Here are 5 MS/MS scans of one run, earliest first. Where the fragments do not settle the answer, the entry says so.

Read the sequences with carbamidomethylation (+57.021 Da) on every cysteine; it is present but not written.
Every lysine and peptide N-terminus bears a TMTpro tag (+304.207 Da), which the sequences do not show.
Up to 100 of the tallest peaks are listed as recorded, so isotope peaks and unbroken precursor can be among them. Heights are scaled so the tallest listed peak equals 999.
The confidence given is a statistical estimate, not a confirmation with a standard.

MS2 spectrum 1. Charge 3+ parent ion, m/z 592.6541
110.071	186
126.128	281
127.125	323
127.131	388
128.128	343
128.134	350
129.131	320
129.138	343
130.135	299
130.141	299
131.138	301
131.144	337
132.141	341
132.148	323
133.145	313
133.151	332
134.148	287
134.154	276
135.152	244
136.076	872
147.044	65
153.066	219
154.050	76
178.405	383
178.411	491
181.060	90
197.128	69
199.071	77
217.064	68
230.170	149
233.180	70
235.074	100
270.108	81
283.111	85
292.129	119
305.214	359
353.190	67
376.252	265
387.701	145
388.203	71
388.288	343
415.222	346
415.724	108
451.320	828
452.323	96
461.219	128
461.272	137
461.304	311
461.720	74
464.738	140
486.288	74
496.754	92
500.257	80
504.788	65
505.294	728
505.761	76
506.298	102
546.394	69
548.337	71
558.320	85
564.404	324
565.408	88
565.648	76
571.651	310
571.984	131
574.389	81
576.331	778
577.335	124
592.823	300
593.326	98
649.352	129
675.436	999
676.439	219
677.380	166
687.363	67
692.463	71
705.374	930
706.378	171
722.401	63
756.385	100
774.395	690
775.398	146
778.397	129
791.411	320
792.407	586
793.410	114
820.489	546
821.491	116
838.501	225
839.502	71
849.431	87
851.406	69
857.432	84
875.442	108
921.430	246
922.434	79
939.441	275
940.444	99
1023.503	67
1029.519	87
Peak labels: none made
Suggested sequence: unassigned

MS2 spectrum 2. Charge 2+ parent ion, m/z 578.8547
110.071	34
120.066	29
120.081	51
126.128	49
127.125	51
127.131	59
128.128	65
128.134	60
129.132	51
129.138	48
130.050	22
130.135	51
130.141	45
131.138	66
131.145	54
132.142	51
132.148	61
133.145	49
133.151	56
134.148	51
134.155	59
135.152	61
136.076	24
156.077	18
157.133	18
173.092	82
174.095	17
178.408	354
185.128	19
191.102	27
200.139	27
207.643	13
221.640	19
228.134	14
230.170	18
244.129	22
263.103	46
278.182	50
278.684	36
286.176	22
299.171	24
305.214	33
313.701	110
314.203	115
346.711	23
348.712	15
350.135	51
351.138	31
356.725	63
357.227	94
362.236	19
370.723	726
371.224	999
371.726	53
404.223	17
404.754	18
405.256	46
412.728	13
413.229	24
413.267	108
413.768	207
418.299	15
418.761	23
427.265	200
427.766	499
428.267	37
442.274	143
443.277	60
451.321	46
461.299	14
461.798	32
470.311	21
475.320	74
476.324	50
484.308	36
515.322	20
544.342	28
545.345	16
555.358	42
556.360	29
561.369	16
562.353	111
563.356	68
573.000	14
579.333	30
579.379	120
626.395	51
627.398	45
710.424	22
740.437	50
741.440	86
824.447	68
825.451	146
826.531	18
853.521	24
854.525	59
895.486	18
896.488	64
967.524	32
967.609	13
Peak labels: immonium H (110.071), y1 (120.066), reporter ion (126.128), reporter ion (127.125), reporter ion (127.131), reporter ion (128.128), reporter ion (128.134), reporter ion (129.132), reporter ion (129.138), reporter ion (130.135), reporter ion (130.141), reporter ion (131.138), reporter ion (131.145), reporter ion (132.142), reporter ion (132.148), reporter ion (133.145), reporter ion (133.151), reporter ion (134.148), reporter ion (134.155), reporter ion (135.152), y2-H2O (173.092), y2-H2O 13C (174.095), y2 (191.102), y3-H2O (286.176), internal IAN (299.171), whole tag (305.214), b4(2+) (370.723), b5(2+) (427.265), b1 (442.274), b1 13C (443.277), b2 (555.358), b2 13C (556.360), b3 (626.395), b4 (740.437), b5 (853.521)
Suggested sequence: HIANLLAT
Certainty: 0.99
Modified residues: only the fixed ones
Intensity explained: 36%
Bond coverage: 7 of 7
Cleavage: one end was not made by the enzyme

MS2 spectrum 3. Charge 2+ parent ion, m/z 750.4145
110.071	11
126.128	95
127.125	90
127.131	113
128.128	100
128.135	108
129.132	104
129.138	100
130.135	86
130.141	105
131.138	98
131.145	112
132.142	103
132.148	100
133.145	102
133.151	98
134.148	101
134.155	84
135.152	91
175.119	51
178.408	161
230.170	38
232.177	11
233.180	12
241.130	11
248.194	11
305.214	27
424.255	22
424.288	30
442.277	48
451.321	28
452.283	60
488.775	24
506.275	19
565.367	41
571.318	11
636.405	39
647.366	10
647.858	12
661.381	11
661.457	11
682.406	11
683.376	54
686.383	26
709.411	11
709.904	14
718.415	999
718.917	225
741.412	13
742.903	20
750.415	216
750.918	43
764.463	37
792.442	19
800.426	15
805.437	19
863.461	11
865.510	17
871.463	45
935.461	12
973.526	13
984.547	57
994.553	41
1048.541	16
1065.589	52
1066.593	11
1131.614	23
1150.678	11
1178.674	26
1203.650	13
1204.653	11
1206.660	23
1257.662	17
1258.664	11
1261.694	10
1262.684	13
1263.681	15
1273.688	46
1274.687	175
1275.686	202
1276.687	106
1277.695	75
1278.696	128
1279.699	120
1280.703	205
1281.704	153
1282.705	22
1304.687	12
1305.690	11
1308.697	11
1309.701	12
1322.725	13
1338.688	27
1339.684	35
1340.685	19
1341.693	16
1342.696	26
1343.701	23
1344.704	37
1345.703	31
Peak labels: reporter ion (126.128), reporter ion (127.125), reporter ion (127.131), reporter ion (128.128), reporter ion (128.135), reporter ion (129.132), reporter ion (129.138), reporter ion (130.135), reporter ion (130.141), reporter ion (131.138), reporter ion (131.145), reporter ion (132.142), reporter ion (132.148), reporter ion (133.145), reporter ion (133.151), reporter ion (134.148), reporter ion (134.155), reporter ion (135.152), y1 (175.119), whole tag (305.214), a1 (424.288), y4-CH4SO (442.277), b1 (452.283), y4 (506.275), b2 (565.367), y5-CH4SO (571.318), b3 (636.405), precursor-CH4SO(2+) (718.415), precursor-CH4SO(2+) 13C (718.917), precursor-H2O(2+) (741.412), precursor(2+) (750.415), precursor(2+) 13C (750.918), b4 (764.463), y7-CH4SO (800.426), b5 (865.510), y8-CH4SO (871.463), y8 (935.461), y9-CH4SO (984.547), b6 (994.553), y9 (1048.541), b7 (1065.589), b7 13C (1066.593), a8 (1150.678), b8 (1178.674)
Suggested sequence: FLAQTEALM[Oxidation]R
Certainty: 0.90
Modified residues: oxidation on M9
Intensity explained: 64%
Bond coverage: 9 of 9
Cleavage: one end was not made by the enzyme

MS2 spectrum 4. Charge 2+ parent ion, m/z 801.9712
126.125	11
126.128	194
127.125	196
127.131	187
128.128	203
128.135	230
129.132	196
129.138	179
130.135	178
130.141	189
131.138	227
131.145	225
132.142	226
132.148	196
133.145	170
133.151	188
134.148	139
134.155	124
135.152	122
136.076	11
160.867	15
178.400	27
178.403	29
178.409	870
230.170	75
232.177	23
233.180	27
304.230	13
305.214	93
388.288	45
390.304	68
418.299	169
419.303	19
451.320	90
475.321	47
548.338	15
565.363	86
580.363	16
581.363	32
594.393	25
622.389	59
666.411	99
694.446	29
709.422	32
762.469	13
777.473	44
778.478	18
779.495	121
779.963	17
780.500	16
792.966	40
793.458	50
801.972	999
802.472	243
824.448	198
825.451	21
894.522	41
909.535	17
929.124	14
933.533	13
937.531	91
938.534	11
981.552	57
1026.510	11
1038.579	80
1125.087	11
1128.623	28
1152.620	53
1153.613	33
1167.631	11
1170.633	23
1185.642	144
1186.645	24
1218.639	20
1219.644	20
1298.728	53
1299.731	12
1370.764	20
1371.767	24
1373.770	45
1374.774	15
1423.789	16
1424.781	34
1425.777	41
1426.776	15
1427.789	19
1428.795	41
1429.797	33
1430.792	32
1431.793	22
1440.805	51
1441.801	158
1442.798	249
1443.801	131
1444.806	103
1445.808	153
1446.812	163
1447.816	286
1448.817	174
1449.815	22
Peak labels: reporter ion (126.125), reporter ion (126.128), reporter ion (127.125), reporter ion (127.131), reporter ion (128.128), reporter ion (128.135), reporter ion (129.132), reporter ion (129.138), reporter ion (130.135), reporter ion (130.141), reporter ion (131.138), reporter ion (131.145), reporter ion (132.142), reporter ion (132.148), reporter ion (133.145), reporter ion (133.151), reporter ion (134.148), reporter ion (134.155), reporter ion (135.152), whole tag (305.214), a1 (390.304), b1 (418.299), b1 13C (419.303), y1 (451.320), b2 (475.321), y2-NH3 (548.338), y2 (565.363), a3 (594.393), b3 (622.389), y3 (666.411), b4 (709.422), y4-NH3 (762.469), y4 (779.495), y4 13C (780.500), precursor-H2O(2+) (792.966), precursor-NH3(2+) (793.458), precursor(2+) (801.972), precursor(2+) 13C (802.472), b5 (824.448), b5 13C (825.451), y5 (894.522), a6 (909.535), b6 (937.531), b6 13C (938.534), y6 (981.552), b7 (1038.579), y7 (1128.623), b8 (1152.620), y8-H2O (1167.631), y8 (1185.642), y8 13C (1186.645)
Suggested sequence: LGFSDLTNK
Certainty: 0.99
Modified residues: only the fixed ones
Intensity explained: 66%
Bond coverage: 8 of 8
Cleavage: one end was not made by the enzyme

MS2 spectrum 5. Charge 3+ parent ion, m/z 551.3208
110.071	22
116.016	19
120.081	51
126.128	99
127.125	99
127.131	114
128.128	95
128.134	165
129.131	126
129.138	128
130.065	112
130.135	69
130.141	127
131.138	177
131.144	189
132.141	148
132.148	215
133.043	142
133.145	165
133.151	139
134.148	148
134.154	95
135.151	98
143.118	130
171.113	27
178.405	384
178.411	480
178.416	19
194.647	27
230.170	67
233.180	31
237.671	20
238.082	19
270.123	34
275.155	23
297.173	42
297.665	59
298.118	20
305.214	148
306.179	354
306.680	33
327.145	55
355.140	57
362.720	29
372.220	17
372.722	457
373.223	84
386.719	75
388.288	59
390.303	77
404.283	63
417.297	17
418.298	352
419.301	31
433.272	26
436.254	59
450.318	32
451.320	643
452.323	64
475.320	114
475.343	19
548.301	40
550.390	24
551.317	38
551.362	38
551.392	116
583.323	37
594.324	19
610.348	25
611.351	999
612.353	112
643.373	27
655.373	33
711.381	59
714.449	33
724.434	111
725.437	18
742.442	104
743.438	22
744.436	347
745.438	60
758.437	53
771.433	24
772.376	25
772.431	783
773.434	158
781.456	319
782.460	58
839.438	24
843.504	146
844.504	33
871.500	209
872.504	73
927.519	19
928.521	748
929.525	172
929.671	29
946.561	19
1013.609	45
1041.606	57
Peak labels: reporter ion (126.128), reporter ion (127.125), reporter ion (127.131), reporter ion (128.128), reporter ion (128.134), reporter ion (129.131), reporter ion (129.138), reporter ion (130.135), reporter ion (130.141), reporter ion (131.138), reporter ion (131.144), reporter ion (132.141), reporter ion (132.148), immonium C(cam) (133.043), reporter ion (133.145), reporter ion (133.151), reporter ion (134.148), reporter ion (134.154), reporter ion (135.151), internal GL-CO (143.118), internal GL (171.113), internal E[Dehydrated]W-CO (270.123), y2-NH3(2+) (297.665), internal E[Dehydrated]W (298.118), whole tag (305.214), y2(2+) (306.179), y2(2+) 13C (306.680), internal GE[Dehydrated]W (355.140), y3(2+) (362.720), a1 (390.303), b1 (418.298), b1 13C (419.301), y1 (451.320), y1 13C (452.323), b2 (475.320), precursor(3+) (551.317), y2-NH3 (594.324), y2 (611.351), y2 13C (612.353), y3 (724.434), y3 13C (725.437), a4 (744.436), a4 13C (745.438), b4 (772.431), b4 13C (773.434), y4 (781.456), y4 13C (782.460), a5 (843.504), a5 13C (844.504), b5 (871.500), b5 13C (872.504), b6 (928.521), b6 13C (929.525), a7 (1013.609), b7 (1041.606)
Suggested sequence: LGE[Dehydrated]WVGLCK
Certainty: 0.90
Modified residues: dehydration on E3
Intensity explained: 75%
Bond coverage: 7 of 8

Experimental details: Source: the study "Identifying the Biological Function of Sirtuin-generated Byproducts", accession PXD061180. Taxon: Homo sapiens. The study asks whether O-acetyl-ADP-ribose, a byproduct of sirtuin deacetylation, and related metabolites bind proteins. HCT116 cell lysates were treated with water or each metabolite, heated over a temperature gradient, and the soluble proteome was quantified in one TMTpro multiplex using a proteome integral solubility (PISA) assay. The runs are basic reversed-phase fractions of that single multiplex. Proteins were subjected to digestion with trypsin. Instrument: Orbitrap Fusion Lumos, HCD.